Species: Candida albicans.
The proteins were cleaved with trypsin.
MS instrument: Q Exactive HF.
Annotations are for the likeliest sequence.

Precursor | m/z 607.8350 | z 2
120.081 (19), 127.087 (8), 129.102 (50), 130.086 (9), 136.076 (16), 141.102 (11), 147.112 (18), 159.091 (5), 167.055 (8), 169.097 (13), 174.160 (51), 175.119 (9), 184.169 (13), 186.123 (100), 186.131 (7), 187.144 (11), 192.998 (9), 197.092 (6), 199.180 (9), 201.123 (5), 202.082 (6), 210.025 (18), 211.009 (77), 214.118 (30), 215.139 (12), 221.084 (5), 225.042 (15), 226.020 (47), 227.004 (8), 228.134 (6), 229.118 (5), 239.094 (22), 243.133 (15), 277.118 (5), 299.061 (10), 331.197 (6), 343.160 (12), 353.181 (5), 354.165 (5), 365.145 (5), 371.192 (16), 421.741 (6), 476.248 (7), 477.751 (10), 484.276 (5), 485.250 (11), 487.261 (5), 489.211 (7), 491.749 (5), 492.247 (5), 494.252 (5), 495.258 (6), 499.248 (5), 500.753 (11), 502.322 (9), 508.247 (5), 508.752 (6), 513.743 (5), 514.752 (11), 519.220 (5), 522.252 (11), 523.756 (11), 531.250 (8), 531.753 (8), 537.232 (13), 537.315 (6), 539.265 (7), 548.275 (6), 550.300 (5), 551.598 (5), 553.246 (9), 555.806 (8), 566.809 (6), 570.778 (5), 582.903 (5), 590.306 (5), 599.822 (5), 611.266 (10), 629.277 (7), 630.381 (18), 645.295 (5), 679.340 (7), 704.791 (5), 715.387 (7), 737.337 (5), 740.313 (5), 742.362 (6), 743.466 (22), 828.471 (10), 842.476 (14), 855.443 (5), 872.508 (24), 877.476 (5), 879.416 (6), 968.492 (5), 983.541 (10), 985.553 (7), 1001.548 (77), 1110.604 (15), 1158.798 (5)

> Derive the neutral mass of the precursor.
The expression (m/z − 1.00728) × 2 evaluates to 1213.655 Da.

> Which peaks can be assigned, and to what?
186.123 -> a2, 1001.548 -> y8, 129.102 -> y1-H2O, 214.118 -> b2, 872.508 -> y7, 743.466 -> y6, 630.381 -> y5, 147.112 -> y1, 371.192 -> internal EIQ, 343.160 -> b3, 983.541 -> y8-H2O, 130.086 -> y1-NH3, 502.322 -> y4, 197.092 -> b2-NH3, 484.276 -> internal IQEL, 353.181 -> internal EIQ-H2O

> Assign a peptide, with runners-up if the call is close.
  NVEEIQELIK, 99%